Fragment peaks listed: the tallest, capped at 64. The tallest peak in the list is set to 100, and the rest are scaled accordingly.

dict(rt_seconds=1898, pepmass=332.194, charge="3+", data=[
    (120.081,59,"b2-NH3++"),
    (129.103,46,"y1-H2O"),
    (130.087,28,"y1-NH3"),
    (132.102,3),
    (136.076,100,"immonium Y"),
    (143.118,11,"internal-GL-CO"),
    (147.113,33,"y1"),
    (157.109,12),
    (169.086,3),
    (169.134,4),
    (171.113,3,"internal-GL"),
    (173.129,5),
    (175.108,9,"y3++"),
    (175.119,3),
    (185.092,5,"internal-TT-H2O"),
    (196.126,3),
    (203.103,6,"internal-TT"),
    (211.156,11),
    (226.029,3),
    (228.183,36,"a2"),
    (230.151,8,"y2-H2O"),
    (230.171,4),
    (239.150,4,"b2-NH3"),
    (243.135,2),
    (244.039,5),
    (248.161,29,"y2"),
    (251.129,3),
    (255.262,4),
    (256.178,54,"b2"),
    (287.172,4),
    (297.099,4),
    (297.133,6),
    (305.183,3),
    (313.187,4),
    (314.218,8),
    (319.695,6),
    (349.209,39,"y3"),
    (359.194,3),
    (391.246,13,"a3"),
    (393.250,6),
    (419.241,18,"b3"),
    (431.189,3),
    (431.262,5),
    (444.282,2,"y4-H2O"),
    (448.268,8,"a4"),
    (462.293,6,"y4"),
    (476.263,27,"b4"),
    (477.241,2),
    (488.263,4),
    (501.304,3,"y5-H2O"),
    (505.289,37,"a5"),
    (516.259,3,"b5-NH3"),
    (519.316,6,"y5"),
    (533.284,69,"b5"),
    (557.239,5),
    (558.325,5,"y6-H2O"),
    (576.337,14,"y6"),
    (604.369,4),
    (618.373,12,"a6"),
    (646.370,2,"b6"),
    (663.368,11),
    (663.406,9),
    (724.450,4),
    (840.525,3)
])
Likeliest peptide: RVYGGLTTK - 0.99
Modifications: none
Molecular formula: C44H75N13O13
Cleavages seen: 7 of 8
Source protein: Programmed cell death 6-interacting protein (PDCD6IP, Q8WUM4)
Location: 606-614
Taxon: Homo sapiens
Order not shown by the fragments: R1-V2

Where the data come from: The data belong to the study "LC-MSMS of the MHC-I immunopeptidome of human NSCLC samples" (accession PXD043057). The sample was taken from Homo sapiens. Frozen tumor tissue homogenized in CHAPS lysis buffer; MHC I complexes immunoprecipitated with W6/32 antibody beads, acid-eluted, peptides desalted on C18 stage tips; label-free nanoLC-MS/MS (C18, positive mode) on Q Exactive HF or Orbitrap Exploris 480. Conditions of this sample: material: lung tumor tissue; clinical group: non-small cell lung carcinoma; extract: MHC class I immunoprecipitation (W6/32), eluted peptides. No protease was added before measurement.